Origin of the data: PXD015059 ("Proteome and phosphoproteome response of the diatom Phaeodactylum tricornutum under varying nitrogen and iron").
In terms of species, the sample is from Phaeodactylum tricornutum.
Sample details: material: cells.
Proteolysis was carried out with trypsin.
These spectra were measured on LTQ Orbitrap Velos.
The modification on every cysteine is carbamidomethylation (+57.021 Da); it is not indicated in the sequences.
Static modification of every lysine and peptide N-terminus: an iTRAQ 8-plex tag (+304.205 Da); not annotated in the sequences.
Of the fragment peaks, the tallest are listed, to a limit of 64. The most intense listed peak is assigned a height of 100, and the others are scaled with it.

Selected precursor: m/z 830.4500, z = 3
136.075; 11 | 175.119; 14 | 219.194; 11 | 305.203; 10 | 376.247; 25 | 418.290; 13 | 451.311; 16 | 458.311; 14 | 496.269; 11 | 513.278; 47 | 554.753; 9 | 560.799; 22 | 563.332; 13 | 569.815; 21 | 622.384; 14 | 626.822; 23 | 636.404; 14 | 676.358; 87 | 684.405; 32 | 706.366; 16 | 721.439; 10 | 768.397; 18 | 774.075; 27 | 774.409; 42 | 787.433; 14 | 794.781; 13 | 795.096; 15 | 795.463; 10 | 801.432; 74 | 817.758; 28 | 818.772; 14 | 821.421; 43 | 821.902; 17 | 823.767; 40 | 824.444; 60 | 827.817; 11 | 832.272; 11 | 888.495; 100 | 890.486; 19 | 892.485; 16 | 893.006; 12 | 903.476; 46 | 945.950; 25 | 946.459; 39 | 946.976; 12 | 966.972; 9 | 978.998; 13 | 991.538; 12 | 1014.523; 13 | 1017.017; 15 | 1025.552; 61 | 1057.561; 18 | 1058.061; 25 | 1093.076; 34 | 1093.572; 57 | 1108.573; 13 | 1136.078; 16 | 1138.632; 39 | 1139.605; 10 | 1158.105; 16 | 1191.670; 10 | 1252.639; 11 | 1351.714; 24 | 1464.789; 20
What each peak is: 175.119 is y1+ | 458.311 is y4+ | 684.405 is y6+ | 888.495 is y8+ | 1025.552 is y9+ | 513.278 is y9++ | 1138.632 is y10+ | 569.815 is y10++ | 892.485 is y16++ | 676.358 is y19+++ | 1057.561 is y20++ | 376.247 is b1+ | 706.366 is b5+ | 890.486 is b7+ | 991.538 is b8+ | 1252.639 is b10+ | 1351.714 is b11+ | 1464.789 is b12+ | 801.432 is b13++ | 903.476 is b15++ | 1108.573 is b19++ | 1158.105 is b20++ | 821.421 is b14-NH3++ | 824.444 is precursor-H2O+++ | 1058.061 is y20++ isotope
Ranking:
  ASAGDIATFNVLHGFPEALVR - 99%
Mods: only the fixed ones
Calculated monoisotopic mass: 2488.3381 Da
Intensity explained: 55%
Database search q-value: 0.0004
From protein: V-type proton ATPase subunit (PHATR_21030, B5Y3H8)
Protein positions: 8-28
Organism: Phaeodactylum tricornutum
Observed mass: 2488.328 Da
Order taken from the database: A3-D5, I6-A7, F9-N10, G14-F15, P16-E17, A18-L19